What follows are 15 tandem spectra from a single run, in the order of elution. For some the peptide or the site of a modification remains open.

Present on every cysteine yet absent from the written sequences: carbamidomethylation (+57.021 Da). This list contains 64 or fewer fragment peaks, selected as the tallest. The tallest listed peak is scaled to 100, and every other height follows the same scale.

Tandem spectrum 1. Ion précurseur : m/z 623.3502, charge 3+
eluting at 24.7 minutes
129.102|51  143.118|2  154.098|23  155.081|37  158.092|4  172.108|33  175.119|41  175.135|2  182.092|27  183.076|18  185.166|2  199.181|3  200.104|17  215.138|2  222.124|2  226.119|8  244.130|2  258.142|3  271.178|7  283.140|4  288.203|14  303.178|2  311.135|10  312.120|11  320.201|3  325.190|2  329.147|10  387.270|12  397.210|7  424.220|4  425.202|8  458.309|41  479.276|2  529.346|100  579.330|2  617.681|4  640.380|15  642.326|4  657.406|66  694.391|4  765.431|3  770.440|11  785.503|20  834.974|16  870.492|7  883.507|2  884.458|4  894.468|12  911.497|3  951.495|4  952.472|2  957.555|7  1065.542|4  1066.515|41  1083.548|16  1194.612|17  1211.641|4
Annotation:
175.119,y1+ +R
288.203,y2+ +L
387.270,y3+ +V
458.309,y4+ +A
529.346,y5+ +A
657.406,y6+ +Q
785.503,y7+ +K
957.555,y9+ +GD
479.276,y9++
834.974,y15++
870.492,y16++ +A
200.104,b2+ +QA
329.147,b3+ +E
911.497,b8+
1083.548,b10+ +GD
1211.641,b11+ +K
158.092,y1-NH3+
271.178,y2-NH3+
640.380,y6-NH3+
883.507,y8-NH3+
182.092,b2-H2O+
183.076,b2-NH3+
311.135,b3-H2O+
312.120,b3-NH3+
424.220,b4-H2O+
425.202,b4-NH3+
694.391,b6-NH3+
765.431,b7-NH3+
894.468,b8-NH3+
951.495,b9-NH3+
1065.542,b10-H2O+
1066.515,b10-NH3+
1194.612,b11-NH3+
172.108,a2+
617.681,precursor-NH3+++
244.130,internal DK
Putative peptide: QAEILRAEGDKQAAVLR 0.99
Chemical formula: C79H138N26O26
Intensity explained: 77%
Bond coverage: 11 of 16
Observed mass: 1867.029 Da

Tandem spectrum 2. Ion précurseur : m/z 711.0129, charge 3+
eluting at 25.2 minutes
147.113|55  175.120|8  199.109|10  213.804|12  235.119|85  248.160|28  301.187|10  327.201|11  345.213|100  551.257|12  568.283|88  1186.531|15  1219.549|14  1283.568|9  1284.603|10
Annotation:
147.113,y1+ +K
248.160,y2+ +T
345.213,y3+ +P
568.283,b5+
327.201,y3-H2O+
551.257,b5-NH3+
199.109,internal PT
Putative peptide: QARPDYRPDVQEAMEPTK 0.60
Observed mass: 2130.017 Da

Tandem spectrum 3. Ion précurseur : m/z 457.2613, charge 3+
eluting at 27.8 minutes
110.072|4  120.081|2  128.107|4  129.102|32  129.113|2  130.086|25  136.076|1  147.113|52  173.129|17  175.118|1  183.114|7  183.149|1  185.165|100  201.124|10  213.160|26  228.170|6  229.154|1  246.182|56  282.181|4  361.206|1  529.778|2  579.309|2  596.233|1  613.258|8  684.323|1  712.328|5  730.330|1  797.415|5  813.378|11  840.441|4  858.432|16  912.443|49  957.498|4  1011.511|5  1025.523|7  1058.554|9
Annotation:
147.113,y1+ +K
246.182,y2+ +V
361.206,y3+ +D
858.432,y7+
957.498,y8+ +V
1058.554,y9+ +T
529.778,y9++
579.309,y10++ +V
213.160,b2+ +VI
129.102,y1-H2O+
130.086,y1-NH3+
228.170,y2-H2O+
229.154,y2-NH3+
185.165,a2+
173.129,internal VT-CO
183.114,internal VT-H2O
201.124,internal VT
613.258,internal PREDD
712.328,internal PREDDV
129.113,Imm-R
Putative peptide: VIVTVPREDDVK 0.50 / VLVTVPREDDVK 0.50
The sequence fits with Ile and with Leu.
Observed mass: 1368.762 Da

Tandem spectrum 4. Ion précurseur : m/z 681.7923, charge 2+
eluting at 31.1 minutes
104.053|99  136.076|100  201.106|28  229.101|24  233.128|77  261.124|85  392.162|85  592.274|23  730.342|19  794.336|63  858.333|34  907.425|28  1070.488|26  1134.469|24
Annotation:
858.333,y7+
1134.469,y9+ +YL
229.101,b2+ +MP
392.162,b3+ +Y
592.274,b5+ +LS
794.336,y7-CH4SO+
201.106,a2+
233.128,internal PY-CO
261.124,internal PY
104.053,Imm-M
136.076,Imm-Y
Putative peptide: MPYLSDM(+15.99)M(+15.99)NTK 0.90
Chemical formula: C56H91N13O20S3
Intensity explained: 90%
Bond coverage: 4 of 10
Observed mass: 1361.570 Da

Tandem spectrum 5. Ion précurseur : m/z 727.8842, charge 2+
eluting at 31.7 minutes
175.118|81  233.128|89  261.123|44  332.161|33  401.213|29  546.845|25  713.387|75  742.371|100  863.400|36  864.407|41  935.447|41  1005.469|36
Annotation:
175.118,y1+ +R
401.213,y3+ +PE
713.387,y6+ +QAL
742.371,b6+
Putative peptide: LRDEIDQALPER 0.90
Chemical formula: C61H103N19O22
Intensity explained: 45%
Bond coverage: 3 of 11
Observed mass: 1453.754 Da

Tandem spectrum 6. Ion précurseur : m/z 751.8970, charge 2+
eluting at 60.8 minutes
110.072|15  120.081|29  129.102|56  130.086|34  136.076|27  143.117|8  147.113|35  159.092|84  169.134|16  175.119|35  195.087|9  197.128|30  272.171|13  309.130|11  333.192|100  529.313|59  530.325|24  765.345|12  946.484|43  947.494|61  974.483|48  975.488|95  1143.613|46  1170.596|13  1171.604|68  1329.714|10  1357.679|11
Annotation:
147.113,y1+ +K
333.192,y2+ +W
529.313,y4+ +PV
974.483,b8+
1170.596,b10+ +PV
129.102,y1-H2O+
130.086,y1-NH3+
946.484,a8+
169.134,internal PV-CO
197.128,internal PV
136.076,Imm-Y
159.092,Imm-W
Putative peptide: NRYWGSPIPVWK 0.90
Chemical formula: C73H103N19O16
Intensity explained: 55%
Bond coverage: 3 of 11
Observed mass: 1501.779 Da

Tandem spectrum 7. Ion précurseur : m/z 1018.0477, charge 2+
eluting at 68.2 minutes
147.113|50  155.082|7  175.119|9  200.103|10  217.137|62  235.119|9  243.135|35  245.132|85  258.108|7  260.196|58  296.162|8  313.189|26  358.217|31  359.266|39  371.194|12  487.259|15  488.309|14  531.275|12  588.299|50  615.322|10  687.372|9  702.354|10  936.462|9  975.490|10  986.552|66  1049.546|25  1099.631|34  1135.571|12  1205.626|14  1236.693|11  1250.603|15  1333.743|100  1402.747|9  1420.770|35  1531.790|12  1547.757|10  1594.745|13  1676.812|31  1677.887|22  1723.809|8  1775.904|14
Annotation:
147.113,y1+ +K
260.196,y2+ +L
359.266,y3+ +V
488.309,y4+ +E
986.552,y9+
1099.631,y10+ +L
1236.693,y11+ +H
1333.743,y12+ +P
1420.770,y13+ +S
1677.887,y15+ +EQ
245.132,b2+ +ML
358.217,b3+ +L
487.259,b4+ +E
615.322,b5+ +Q
702.354,b6+ +S
936.462,b8+ +PH
1049.546,b9+ +L
1205.626,b11+ +GV
1676.812,b15+
1775.904,b16+ +V
217.137,a2+
235.119,internal PH
243.135,internal LE
258.108,internal EQ
371.194,internal LEQ
Putative peptide: MLLEQSPHLGVENVEVLK 0.99
Chemical formula: C90H151N23O28S
Intensity explained: 78%
Bond coverage: 13 of 17
Observed mass: 2034.081 Da
Probable second peptide in the scan: QALESGSIDGYDLVGPADTK (2+, m/z 1018.50): b2+ 200.103, b3+ 313.189, y5+ 531.275, y6+ 588.299, y7+ 687.372, y11+ 1135.571, y17+ 1723.809

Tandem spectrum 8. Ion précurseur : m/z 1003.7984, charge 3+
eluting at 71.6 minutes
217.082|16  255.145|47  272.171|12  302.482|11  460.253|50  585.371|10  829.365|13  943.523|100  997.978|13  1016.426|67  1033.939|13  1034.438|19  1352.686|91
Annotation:
272.171,y2+ +PR
460.253,y4+ +TS
943.523,y8+
1352.686,y11+ +FFD
217.082,b2+ +SE
1016.426,b10+
829.365,b16++
1033.939,b19++ +FFD
255.145,y2-NH3+
1034.438,b19++ M+1
Putative peptide: SESPGTADRDGERSPDFFDQLIETSPR 0.60
Observed mass: 3008.373 Da

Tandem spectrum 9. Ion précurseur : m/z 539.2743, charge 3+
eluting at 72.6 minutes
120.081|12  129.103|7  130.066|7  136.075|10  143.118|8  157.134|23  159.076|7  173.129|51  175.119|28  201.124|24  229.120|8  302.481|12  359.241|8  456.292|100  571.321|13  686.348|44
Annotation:
175.119,y1+ +R
359.241,y3+ +LA
456.292,y4+ +P
571.321,y5+ +D
686.348,y6+ +D
201.124,b2+ +TV
173.129,a2+
159.076,internal SA
229.120,internal VE
Putative peptide: TVEESLSAIDDPLAR 0.90
Chemical formula: C68H114N18O27
Intensity explained: 78%
Bond coverage: 6 of 14
Observed mass: 1614.801 Da

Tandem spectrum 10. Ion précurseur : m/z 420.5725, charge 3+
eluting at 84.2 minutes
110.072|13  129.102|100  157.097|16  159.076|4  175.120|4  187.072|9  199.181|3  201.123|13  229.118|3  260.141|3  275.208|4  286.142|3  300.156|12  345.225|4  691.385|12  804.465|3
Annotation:
275.208,y2+ +KK
691.385,y6+
804.465,y7+ +L
157.097,b2+ +GV
129.102,a2+
159.076,internal AD-CO
187.072,internal AD
201.123,internal DL-CO
229.118,internal DL
260.141,internal MK
286.142,internal VAD
300.156,internal ADL
Putative peptide: GVADLLDAVMKK 0.90
Chemical formula: C55H98N14O17S
Intensity explained: 89%
Bond coverage: 4 of 11
Observed mass: 1258.696 Da

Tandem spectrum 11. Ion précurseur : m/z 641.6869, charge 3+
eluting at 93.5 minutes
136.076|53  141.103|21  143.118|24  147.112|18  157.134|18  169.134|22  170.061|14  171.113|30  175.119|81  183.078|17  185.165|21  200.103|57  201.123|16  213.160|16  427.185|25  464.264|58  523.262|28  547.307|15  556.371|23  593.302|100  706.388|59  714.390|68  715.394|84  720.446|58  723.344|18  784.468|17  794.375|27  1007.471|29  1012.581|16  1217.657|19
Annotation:
175.119,y1+ +R
464.264,y4+ +AFA
593.302,y5+ +E
706.388,y6+ +L
1007.471,y9+ +DDA
171.113,b2+ +GI
720.446,b7+
1217.657,b12+
143.118,a2+
185.165,internal VL-CO
201.123,internal IS
213.160,internal VL
427.185,internal PVDD
Putative peptide: GIISHVLPVDDALEAFAR 0.90
Chemical formula: C87H139N23O26
Intensity explained: 51%
Bond coverage: 7 of 17
Observed mass: 1922.039 Da

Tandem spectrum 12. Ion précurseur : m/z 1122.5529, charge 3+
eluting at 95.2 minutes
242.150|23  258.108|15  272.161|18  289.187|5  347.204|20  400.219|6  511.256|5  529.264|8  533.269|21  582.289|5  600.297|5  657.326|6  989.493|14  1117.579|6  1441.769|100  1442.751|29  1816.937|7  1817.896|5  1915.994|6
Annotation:
347.204,y3+ +TAR
533.269,y5+ +AD
989.493,y9+
1117.579,y10+ +K
1441.769,y13+ +PNL
1816.937,y16+ +EFV
1915.994,y17+ +V
272.161,b3+ +SAL
400.219,b4+ +Q
529.264,b5+ +E
600.297,b6+ +A
657.326,b7+ +G
511.256,b5-H2O+
582.289,b6-H2O+
242.150,internal LQ
258.108,internal QE
Putative peptide: SALQEAGIDYESADVEFVPNLKVEIDADTAR 0.90
Chemical formula: C146H229N37O54
Intensity explained: 87%
Bond coverage: 12 of 30
Observed mass: 3364.637 Da

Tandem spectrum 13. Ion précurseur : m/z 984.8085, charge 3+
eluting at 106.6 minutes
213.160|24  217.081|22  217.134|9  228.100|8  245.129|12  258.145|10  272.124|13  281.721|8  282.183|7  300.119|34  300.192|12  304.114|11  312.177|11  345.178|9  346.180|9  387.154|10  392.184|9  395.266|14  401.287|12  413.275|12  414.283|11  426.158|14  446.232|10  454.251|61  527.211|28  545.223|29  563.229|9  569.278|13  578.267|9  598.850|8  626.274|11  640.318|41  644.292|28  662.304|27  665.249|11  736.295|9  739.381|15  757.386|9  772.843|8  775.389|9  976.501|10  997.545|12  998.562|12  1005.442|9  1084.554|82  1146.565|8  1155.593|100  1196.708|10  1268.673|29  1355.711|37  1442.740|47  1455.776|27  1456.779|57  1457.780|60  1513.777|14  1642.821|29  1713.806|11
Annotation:
312.177,y2+ +HR
454.251,y4+ +AA
569.278,y5+ +D
640.318,y6+ +A
739.381,y7+ +V
1084.554,y10+ +TPF
1155.593,y11+ +A
1268.673,y12+ +I
1355.711,y13+ +S
1442.740,y14+ +S
1513.777,y15+ +A
757.386,y15++
1642.821,y16+ +E
563.229,b6+
662.304,b7+ +V
775.389,b8+ +L
300.119,b3-H2O+
387.154,b4-H2O+
545.223,b6-H2O+
644.292,b7-H2O+
213.160,internal VL
217.081,internal SE
217.134,internal PF-CO
245.129,internal PF
258.145,internal SAV
272.124,internal AEA
304.114,internal SES
345.178,internal SSAV
392.184,internal LYD
Putative peptide: TSESSAVLYDWAEASSIATPFVADAAHR 0.99
Chemical formula: C130H194N34O45
Intensity explained: 64%
Bond coverage: 15 of 27
Observed mass: 2951.404 Da

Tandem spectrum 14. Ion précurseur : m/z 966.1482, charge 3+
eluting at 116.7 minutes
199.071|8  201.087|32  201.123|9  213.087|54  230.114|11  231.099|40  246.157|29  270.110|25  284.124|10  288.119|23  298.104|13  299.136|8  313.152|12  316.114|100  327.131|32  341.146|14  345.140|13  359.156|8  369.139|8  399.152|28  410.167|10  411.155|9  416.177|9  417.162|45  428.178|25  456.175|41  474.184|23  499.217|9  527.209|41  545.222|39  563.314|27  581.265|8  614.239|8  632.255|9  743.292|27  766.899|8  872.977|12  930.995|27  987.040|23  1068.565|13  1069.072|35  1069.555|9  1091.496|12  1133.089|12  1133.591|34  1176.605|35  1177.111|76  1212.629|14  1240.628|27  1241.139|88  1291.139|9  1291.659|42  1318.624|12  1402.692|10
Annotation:
563.314,y5+
766.899,y14++
872.977,y16++ +LV
987.040,y18++ +ID
1068.565,y19++ +Y
1133.089,y20++ +E
1176.605,y21++ +S
1240.628,y23++ +GA
1291.139,y24++ +T
316.114,b3+ +DAE
417.162,b4+ +T
474.184,b5+ +G
545.222,b6+ +A
632.255,b7+ +S
1402.692,y13-NH3+
298.104,b3-H2O+
399.152,b4-H2O+
456.175,b5-H2O+
527.209,b6-H2O+
614.239,b7-H2O+
743.292,b8-H2O+
288.119,a3+
201.087,internal AE
201.123,internal TV
213.087,internal ET-H2O
230.114,internal TGA
231.099,internal ET
345.140,internal GASE
359.156,internal AETG
1177.111,y21++ M+1
Putative peptide: DAETGASEYIDLVLGNIGRETESTTVR 0.45 / DAETGASEYLDLVLGNIGRETESTTVR 0.45
The sequence fits with Ile and with Leu.
Observed mass: 2895.423 Da

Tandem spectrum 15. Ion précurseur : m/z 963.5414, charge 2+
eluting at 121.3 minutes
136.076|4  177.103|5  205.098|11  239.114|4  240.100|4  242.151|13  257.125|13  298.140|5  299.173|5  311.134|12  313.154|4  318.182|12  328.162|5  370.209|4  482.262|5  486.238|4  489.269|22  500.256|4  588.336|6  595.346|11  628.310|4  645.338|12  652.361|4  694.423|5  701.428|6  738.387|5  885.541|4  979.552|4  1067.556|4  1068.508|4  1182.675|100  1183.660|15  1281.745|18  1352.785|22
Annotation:
489.269,y5+
588.336,y6+ +V
701.428,y7+ +L
885.541,y9+ +LA
1182.675,y12+ +PEA
1281.745,y13+ +V
1352.785,y14+ +A
205.098,b2+ +GF
318.182,b3+ +I
645.338,b6+ +QQA
628.310,b6-NH3+
177.103,a2+
242.151,internal IQ
257.125,internal QQ
298.140,internal PEA
299.173,internal QAV
328.162,internal QQA
370.209,internal IQQ
482.262,internal PEALA
595.346,internal PEALAL
Putative peptide: GFIQQAVPEALALVGLDGK 0.99
Chemical formula: C88H144N22O26
Intensity explained: 78%
Bond coverage: 9 of 18
Observed mass: 1925.068 Da

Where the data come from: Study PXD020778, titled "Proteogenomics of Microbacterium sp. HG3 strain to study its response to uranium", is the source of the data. Sample species: Microbacterium sp. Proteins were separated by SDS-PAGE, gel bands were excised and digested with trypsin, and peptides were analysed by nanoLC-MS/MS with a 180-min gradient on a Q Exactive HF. Digested with trypsin. Recorded on Q Exactive HF.